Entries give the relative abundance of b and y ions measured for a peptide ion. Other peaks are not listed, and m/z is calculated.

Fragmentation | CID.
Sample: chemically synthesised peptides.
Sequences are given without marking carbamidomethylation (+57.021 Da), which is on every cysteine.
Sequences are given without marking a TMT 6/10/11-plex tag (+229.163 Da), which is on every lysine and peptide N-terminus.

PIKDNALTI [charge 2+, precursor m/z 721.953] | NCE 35
440.307	2	b2
456.800	68	b4²⁺
513.821	16	b5²⁺
549.340	54	b6²⁺
605.882	100	b7²⁺
656.405	66	b8²⁺
797.565	2	b3
912.592	5	b4
1003.599	3	y7
1026.635	1	b5
1097.672	2	b6
1210.756	2	b7

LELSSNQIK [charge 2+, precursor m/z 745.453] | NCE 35
343.254	31	b1
376.276	78	y1
472.297	100	b2
489.360	34	y2
585.381	50	b3
617.418	18	y3
672.413	38	b4
759.445	10	b5
818.493	45	y5
873.488	23	b6
905.525	84	y6
1001.547	61	b7
1018.609	72	y7
1114.631	53	b8
1147.652	53	y8

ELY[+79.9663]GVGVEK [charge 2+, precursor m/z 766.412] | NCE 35
331.208	24	y4²⁺
359.213	67	b1
376.276	74	y1
472.297	38	b2
505.318	59	y2
587.310	3	y8²⁺
604.387	23	y3
661.408	100	y4
715.327	47	b3
760.477	9	y5
772.348	10	b4
817.498	66	y6
871.416	73	b5
928.438	32	b6
1027.506	48	b7
1060.528	44	y7
1156.549	78	b8
1173.612	69	y8

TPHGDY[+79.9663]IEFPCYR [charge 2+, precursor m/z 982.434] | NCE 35
331.218	46	b1
338.182	7	y2
428.271	9	b2
490.707	9	b6²⁺
492.734	2	y7²⁺
498.213	3	y3
547.250	12	b7²⁺
565.330	29	b3
595.266	100	y4
611.771	4	b8²⁺
614.249	2	y8²⁺
622.351	14	b4
671.762	7	y9²⁺
685.305	17	b9²⁺
700.273	29	y10²⁺
733.831	13	b10²⁺
737.378	89	b5
742.334	93	y5
768.802	14	y11²⁺
813.847	12	b11²⁺
817.329	67	y12²⁺
871.377	40	y6
1093.492	21	b7
1222.534	48	b8
1227.490	72	y8
1342.517	19	y9
1369.603	64	b9
1399.539	48	y10
1466.656	4	b10
1536.598	52	y11
1626.686	2	b11
1633.651	62	y12
1789.749	12	b12

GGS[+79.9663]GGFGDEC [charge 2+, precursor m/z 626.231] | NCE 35
179.048	12	y1
287.192	1	b1
308.091	17	y2
344.213	3	b2
423.118	10	y3
480.139	34	y4
511.211	9	b3
568.233	69	b4
684.229	6	y6
741.251	8	y7
772.323	60	b6
829.344	22	b7
908.249	2	y8
944.371	42	b8
1073.414	100	b9